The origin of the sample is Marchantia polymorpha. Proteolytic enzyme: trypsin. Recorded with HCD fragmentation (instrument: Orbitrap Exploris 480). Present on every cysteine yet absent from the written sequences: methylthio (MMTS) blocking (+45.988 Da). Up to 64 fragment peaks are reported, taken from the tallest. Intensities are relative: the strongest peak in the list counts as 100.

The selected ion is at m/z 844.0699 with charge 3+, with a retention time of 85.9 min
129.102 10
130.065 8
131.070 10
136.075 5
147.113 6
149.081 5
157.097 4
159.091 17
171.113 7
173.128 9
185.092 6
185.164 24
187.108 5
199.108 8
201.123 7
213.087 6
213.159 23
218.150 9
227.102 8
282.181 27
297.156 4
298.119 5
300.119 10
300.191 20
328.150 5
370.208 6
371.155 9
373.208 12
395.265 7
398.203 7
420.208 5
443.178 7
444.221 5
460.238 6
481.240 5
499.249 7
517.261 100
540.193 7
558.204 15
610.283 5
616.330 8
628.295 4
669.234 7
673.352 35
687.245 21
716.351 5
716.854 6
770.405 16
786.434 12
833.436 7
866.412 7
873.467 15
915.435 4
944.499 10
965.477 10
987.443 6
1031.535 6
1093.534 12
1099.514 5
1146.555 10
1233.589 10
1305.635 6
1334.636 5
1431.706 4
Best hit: LVSLPETDDEPTSN(+0.98)SASLGVPSDAK
Probability correct: 99%
Modifications: deamidation on N14
Share of listed intensity explained: 70%
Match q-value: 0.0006
Measured neutral mass: 2529.188 Da
Fragment annotation:
| m/z | ion |
|---|---|
| 129.102 | y1-H2O |
| 147.113 | y1 |
| 157.097 | GV internal |
| 171.113 | LG internal |
| 185.092 | PS internal |
| 185.164 | a2 |
| 187.108 | VS internal |
| 199.108 | PT internal |
| 201.123 | y2-NH3 |
| 213.159 | b2 |
| 218.150 | y2 |
| 227.102 | PE internal |
| 282.181 | b3-H2O |
| 300.119 | PSD internal |
| 300.191 | b3 |
| 328.150 | PET internal |
| 371.155 | PSDA internal |
| 395.265 | b4-H2O |
| 420.208 | y4 |
| 443.178 | PETD internal |
| 499.249 | y5-H2O |
| 517.261 | y5 |
| 558.204 | PETDD internal |
| 616.330 | y6 |
| 673.352 | y7 |
| 687.245 | PETDDE internal |
| 716.351 | y15++ |
| 716.854 | y15++ isotope |
| 786.434 | y8 |
| 873.467 | y9 |
| 944.499 | y10 |
| 1031.535 | y11 |
| 1099.514 | b10 |
| 1146.555 | y12 |
| 1233.589 | y13 |
| 1334.636 | y14 |
| 1431.706 | y15 |